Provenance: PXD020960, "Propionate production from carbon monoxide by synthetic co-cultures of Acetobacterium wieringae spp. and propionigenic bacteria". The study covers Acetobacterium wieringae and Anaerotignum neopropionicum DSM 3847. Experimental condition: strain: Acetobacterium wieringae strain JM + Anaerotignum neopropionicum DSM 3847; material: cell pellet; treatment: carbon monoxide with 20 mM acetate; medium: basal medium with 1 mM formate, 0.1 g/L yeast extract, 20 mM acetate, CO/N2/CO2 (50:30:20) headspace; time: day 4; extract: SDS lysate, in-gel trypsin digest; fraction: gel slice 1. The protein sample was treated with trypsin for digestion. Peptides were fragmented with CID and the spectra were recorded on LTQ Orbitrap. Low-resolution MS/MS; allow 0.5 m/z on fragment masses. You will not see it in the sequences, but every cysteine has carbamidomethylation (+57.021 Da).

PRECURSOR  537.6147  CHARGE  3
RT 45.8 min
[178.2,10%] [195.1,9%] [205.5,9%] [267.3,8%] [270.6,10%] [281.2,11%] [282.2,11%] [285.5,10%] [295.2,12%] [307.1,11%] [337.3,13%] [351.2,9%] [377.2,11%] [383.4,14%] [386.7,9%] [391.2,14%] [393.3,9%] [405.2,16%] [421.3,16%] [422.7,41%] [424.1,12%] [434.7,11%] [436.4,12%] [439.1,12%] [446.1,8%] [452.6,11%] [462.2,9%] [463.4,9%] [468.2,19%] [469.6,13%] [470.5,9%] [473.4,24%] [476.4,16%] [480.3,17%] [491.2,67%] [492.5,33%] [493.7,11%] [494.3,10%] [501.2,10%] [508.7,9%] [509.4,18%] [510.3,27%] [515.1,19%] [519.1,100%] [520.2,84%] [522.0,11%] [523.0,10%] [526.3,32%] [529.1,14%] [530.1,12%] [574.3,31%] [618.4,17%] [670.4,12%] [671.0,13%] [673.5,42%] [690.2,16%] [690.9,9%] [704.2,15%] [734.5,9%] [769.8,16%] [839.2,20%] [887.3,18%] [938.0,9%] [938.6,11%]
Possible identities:
1. FIQMFGDVVQEIGK | strong, 90%
PTMs: none
Theoretical neutral mass: 1609.8174 Da
Mass error: +3.0 ppm
Cleavages seen: 5 of 13
Measured neutral mass: 1609.822 Da
Fragment ions:
[178.2,10%][unknown] [195.1,9%][unknown] [205.5,9%][unknown] [267.3,8%][unknown] [270.6,10%][unknown] [281.2,11%][unknown] [282.2,11%][unknown] [285.5,10%][unknown] [295.2,12%][unknown] [307.1,11%][unknown] [337.3,13%][unknown] [351.2,9%][unknown] [377.2,11%][unknown] [383.4,14%][unknown] [386.7,9%][y7++] [391.2,14%][unknown] [393.3,9%][unknown] [405.2,16%][unknown] [421.3,16%][unknown] [422.7,41%][unknown] [424.1,12%][unknown] [434.7,11%][unknown] [436.4,12%][unknown] [439.1,12%][unknown] [446.1,8%][y4] [452.6,11%][unknown] [462.2,9%][unknown] [463.4,9%][unknown] [468.2,19%][unknown] [469.6,13%][b8++] [470.5,9%][unknown] [473.4,24%][unknown] [476.4,16%][unknown] [480.3,17%][unknown] [491.2,67%][unknown] [492.5,33%][unknown] [493.7,11%][unknown] [494.3,10%][unknown] [501.2,10%][unknown] [508.7,9%][unknown] [509.4,18%][unknown] [510.3,27%][unknown] [515.1,19%][unknown] [519.1,100%][b9++] [520.2,84%][unknown] [522.0,11%][unknown] [523.0,10%][unknown] [526.3,32%][unknown] [529.1,14%][unknown] [530.1,12%][unknown] [574.3,31%][y5] [618.4,17%][unknown] [670.4,12%][unknown] [671.0,13%][unknown] [673.5,42%][y6] [690.2,16%][unknown] [690.9,9%][unknown] [704.2,15%][unknown] [734.5,9%][unknown] [769.8,16%][unknown] [839.2,20%][b7] [887.3,18%][y8] [938.0,9%][unknown] [938.6,11%][unknown]